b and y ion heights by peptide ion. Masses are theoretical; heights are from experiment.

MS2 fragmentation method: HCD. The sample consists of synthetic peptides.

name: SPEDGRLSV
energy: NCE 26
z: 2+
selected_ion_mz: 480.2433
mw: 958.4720
moz: [436.727,775.394,646.352,185.092,531.325,421.704,314.135,429.162,205.118,118.086,378.188,755.368,872.447,842.400,388.201,642.284]
y: [999,360,270,180,120,90,70,50,40,30,30,30,30,20,10,10]
label: ["y8^2+","y7","y6","b2","y5","b8^2+","b3","b4","y2","y1","b7^2+","b7","y8","b8","y7^2+","b6"]

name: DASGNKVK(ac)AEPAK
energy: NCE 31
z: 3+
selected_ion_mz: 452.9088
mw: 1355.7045
moz: [585.828,315.203,187.071,685.388,542.311,784.456,147.113,515.282,456.779,513.801,218.150,444.245,912.551,274.103,621.346,343.198,672.331,392.732,1026.594]
y: [999,609,410,370,290,270,200,200,130,110,80,60,50,30,30,20,20,10,10]
label: ["y11^2+","y3","b2","y6","y10^2+","y7","y1","y5","y8^2+","y9^2+","y2","y4","y8","b3","y12^2+","y6^2+","b7","y7^2+","y9"]

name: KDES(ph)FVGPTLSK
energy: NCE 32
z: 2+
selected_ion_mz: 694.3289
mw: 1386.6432
moz: [602.351,234.145,147.113,701.419,244.129,545.329,848.488,347.229,786.307,1259.556,373.172,630.281,1015.486]
y: [999,823,808,382,279,279,235,220,176,176,162,118,118]
label: ["y6","y2","y1","y7","b2","y5","y8","y3","b6","y11","b3","y11^2+","y9"]

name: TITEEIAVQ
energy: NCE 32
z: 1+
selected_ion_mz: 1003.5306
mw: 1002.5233
moz: [574.272,215.139,445.229,316.187,147.076,246.145,687.356,758.393,430.266,317.182,857.461]
y: [999,645,582,329,316,266,253,139,63,51,25]
label: ["b5","b2","b4","b3","y1","y2","b6","b7","y4","y3","b8"]

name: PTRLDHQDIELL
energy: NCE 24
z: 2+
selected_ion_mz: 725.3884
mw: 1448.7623
moz: [603.299,659.841,482.236,538.778,583.320,720.379,963.464,1076.548,245.186,1205.591,132.102,848.437,867.457,374.229,487.313]
y: [999,839,210,160,90,70,70,70,50,50,40,40,40,30,20]
label: ["b10^2+","b11^2+","b8^2+","b9^2+","b5","b6","b8","b9","y2","b10","y1","b7","y7","y3","y4"]

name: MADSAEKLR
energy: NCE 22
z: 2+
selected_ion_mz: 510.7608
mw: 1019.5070
moz: [818.437,409.722,445.241,703.410,318.112,889.474,352.208,203.085,545.341,616.378,416.298,175.119,405.144,605.224]
y: [999,869,729,619,430,400,390,380,330,330,260,130,120,110]
label: ["y7","y7^2+","y8^2+","y6","b3","y8","y6^2+","b2","y4","y5","y3","y1","b4","b6"]

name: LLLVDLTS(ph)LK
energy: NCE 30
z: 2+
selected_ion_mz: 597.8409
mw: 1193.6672
moz: [968.506,227.175,855.422,756.354,340.259,641.327,1081.590,427.195]
y: [999,929,669,609,260,130,120,80]
label: ["y8","b2","y7","y6","b3","y5","y9","y3"]

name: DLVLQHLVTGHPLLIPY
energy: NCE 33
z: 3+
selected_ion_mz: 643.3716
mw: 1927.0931
moz: [279.134,768.948,712.406,607.338,328.187,229.118,655.864,825.490,1213.669,182.081,819.472,918.541,441.271,706.388,1076.610]
y: [999,330,320,180,100,80,70,60,40,30,30,30,20,20,20]
label: ["y2","b14^2+","b13^2+","b11^2+","b3","b2","b12^2+","b15^2+","b11","y1","b7","b8","b4","b6","b10"]

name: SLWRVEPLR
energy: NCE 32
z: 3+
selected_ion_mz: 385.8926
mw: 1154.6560
moz: [478.277,385.256,175.119,613.367,543.304,534.819,201.123,514.298,288.203,193.132]
y: [999,300,290,120,110,90,60,40,30,20]
label: ["y7^2+","y3","y1","y5","b4","y8^2+","b2","y4","y2","y3^2+"]

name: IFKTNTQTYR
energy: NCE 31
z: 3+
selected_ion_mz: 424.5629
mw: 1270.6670
moz: [883.427,506.265,439.230,579.799,175.119,567.289,782.379,338.182,668.336,549.285,261.160,353.200,334.672,604.345,705.393,220.119,1011.522]
y: [999,769,759,599,400,330,320,190,170,80,70,30,20,20,20,10,10]
label: ["y7","y8^2+","y3","y9^2+","y1","y4","y6","y2","y5","b9^2+","b2","b6^2+","y5^2+","b5","b6","y3^2+","y8"]

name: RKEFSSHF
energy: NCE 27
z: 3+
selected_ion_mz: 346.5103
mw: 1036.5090
moz: [166.086,477.209,436.722,303.145,285.203,624.278,207.627,390.177,281.161,735.378,143.105,312.642,239.108,753.320]
y: [999,849,549,509,490,370,340,290,200,180,70,70,50,50]
label: ["y1","y4","b7^2+","y2","b2","y5","b3^2+","y3","b4^2+","b6","b2^2+","y5^2+","y4^2+","y6"]

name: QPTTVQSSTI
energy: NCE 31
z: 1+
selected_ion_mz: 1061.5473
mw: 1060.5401
moz: [527.282,535.272,428.214,930.453,655.341,742.373,933.489,226.119,233.150,327.166,829.405]
y: [999,666,500,444,333,278,278,222,222,222,166]
label: ["b5","y5","b4","b9","b6","b7","y9","b2","y2","b3","b8"]

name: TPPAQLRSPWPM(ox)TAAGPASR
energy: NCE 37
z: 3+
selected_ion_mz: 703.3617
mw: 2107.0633
moz: [730.384,629.337,955.489,199.108,558.299,487.262,175.119,974.472,487.740,906.962,430.241,877.420,296.160,1134.605,807.414,262.151,871.444,215.624,367.198,608.340,616.333,888.448,1257.604]
y: [999,904,904,761,761,619,571,333,285,285,238,238,190,190,143,95,95,48,48,48,48,48,48]
label: ["y8","y7","y18^2+","b2","y6","y5","y1","y10","y10^2+","y17^2+","y4","y9","b3","b10","y15^2+","y2","y16^2+","y4^2+","b4","b6","b11^2+","b17^2+","y12"]

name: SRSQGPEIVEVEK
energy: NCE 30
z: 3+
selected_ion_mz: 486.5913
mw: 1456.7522
moz: [516.253,742.348,603.335,716.419,504.266,375.224,459.231,845.461,276.155,471.761,855.432,147.113,371.678,307.156,258.630,302.171,244.140,331.172,428.220,942.514,230.119,613.305,358.713,999.536]
y: [999,819,789,450,400,240,220,210,180,170,160,140,100,70,60,60,50,50,40,40,30,30,20,20]
label: ["b5","b7","y5","y6","y4","y3","b4","y7","y2","y8^2+","b8","y1","b7^2+","b6^2+","b5^2+","y5^2+","b2","b3","b8^2+","y8","b4^2+","b6","y6^2+","y9"]